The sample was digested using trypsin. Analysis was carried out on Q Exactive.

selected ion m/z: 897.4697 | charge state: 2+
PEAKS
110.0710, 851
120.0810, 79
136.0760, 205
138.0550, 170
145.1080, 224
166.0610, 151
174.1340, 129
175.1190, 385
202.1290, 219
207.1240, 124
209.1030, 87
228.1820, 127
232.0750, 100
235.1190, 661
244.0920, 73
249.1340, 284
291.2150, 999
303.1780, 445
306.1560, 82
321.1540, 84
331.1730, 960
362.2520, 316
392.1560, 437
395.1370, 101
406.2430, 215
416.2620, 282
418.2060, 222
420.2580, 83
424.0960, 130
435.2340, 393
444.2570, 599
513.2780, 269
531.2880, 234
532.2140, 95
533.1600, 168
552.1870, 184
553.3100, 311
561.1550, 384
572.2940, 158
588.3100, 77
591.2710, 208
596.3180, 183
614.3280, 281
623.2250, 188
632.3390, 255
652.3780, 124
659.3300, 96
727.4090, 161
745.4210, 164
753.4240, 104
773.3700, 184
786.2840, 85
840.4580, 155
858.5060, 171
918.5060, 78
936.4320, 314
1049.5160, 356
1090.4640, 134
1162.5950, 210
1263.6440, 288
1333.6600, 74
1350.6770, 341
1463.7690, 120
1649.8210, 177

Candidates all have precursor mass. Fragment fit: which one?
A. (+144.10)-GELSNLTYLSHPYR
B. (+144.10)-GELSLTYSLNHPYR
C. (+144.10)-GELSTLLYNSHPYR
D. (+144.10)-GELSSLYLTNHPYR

Result: C, (+144.10)-GELSTLLYNSHPYR. Compare the matched b and y ions: 12 for A, 13 for B, 18 for C and 11 for D.

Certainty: near certain
Peak assignments:
  331.1730 b2
  110.0710 H immonium
  235.1190 HP internal
  444.2570 b3
  303.1780 a2
  435.2340 y3
  175.1190 y1
  1049.5160 y8
  1350.6770 y11
  936.4320 y7
  1263.6440 y10
  416.2620 a3
  614.3280 b5-18
  513.2780 b4-18
  632.3390 b5
  531.2880 b4
  145.1080 whole tag
  418.2060 y3-17
  202.1290 b1
  1162.5950 y9
  136.0760 Y immonium
  773.3700 y6
  858.5060 b7
  745.4210 b6
  727.4090 b6-18
  572.2940 y4
  174.1340 a1
  207.1240 HP-28 internal
  1463.7690 y12
  659.3300 y5
  321.1540 y2-17
  1333.6600 y11-17